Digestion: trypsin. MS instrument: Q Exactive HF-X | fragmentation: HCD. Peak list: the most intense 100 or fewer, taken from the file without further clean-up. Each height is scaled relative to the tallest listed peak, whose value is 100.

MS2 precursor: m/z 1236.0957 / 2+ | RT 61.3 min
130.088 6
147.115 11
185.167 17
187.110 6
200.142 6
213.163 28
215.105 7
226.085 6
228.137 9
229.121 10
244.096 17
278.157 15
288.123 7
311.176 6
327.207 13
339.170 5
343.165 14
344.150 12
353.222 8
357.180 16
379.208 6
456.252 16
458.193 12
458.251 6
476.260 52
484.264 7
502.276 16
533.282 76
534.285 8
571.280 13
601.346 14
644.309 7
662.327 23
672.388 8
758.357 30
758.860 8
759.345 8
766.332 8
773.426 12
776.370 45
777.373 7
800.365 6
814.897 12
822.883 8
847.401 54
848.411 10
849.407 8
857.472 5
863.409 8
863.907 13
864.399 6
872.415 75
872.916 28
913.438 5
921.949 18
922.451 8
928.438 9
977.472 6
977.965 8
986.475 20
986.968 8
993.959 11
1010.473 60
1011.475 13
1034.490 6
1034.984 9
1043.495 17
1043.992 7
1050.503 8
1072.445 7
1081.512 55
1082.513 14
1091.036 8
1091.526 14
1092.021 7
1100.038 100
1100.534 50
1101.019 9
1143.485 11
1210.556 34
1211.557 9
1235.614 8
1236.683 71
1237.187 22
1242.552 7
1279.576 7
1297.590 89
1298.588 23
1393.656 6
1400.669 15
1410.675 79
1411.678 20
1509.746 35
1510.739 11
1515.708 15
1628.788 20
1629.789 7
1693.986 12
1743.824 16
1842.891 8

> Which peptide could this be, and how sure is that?
YDLDVENLVISEAYANEGPTMK - 99%

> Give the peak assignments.
147.115 = y1+ +K, 278.157 = y2+ +M, 379.208 = y3+ +T, 476.260 = y4+ +P, 533.282 = y5+ +G, 662.327 = y6+ +E, 776.370 = y7+ +N, 847.401 = y8+ +A, 1010.473 = y9+ +Y, 1081.512 = y10+ +A, 1210.556 = y11+ +E, 1297.590 = y12+ +S, 1410.675 = y13+ +I, 1509.746 = y14+ +V, 130.088 = y1-NH3+, 458.251 = y4-H2O+, 644.309 = y6-H2O+, 758.357 = y7-H2O+, 759.345 = y7-NH3+, 1279.576 = y12-H2O+, 1393.656 = y13-NH3+, 185.167 = LV-CO internal, 187.110 = DV-CO internal, 200.142 = NL-CO internal, 213.163 = LV internal, 215.105 = DV internal, 226.085 = EN-H2O internal, 228.137 = NL internal, 229.121 = DL internal, 244.096 = EN internal, 288.123 = SEA internal, 327.207 = NLV internal, 339.170 = ENL-H2O internal, 343.165 = VEN internal, 344.150 = DLD internal, 357.180 = ENL internal, 456.252 = VENL internal, 458.193 = DVEN internal, 534.285 = y5+ M+1, 777.373 = y7+ M+1, 848.411 = y8+ M+1, 849.407 = y8+ M+2, 1011.475 = y9+ M+1, 1082.513 = y10+ M+1, 1211.557 = y11+ M+1, 1298.588 = y12+ M+1, 1411.678 = y13+ M+1, 1510.739 = y14+ M+1

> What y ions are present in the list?
y1, y2, y3, y4, y5, y6, y7, y8, y9, y10, y11, y12, y13 and y14.

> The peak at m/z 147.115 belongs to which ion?
m/z: 147.115 | Ion: y1+ | Description: the last residue (K), charge 1+

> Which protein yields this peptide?
Large ribosomal subunit protein uL22 (rplV, A0A2R7ZTU6, Carnobacterium divergens), residues 67 to 88 (other genes whose proteins hold it: 1).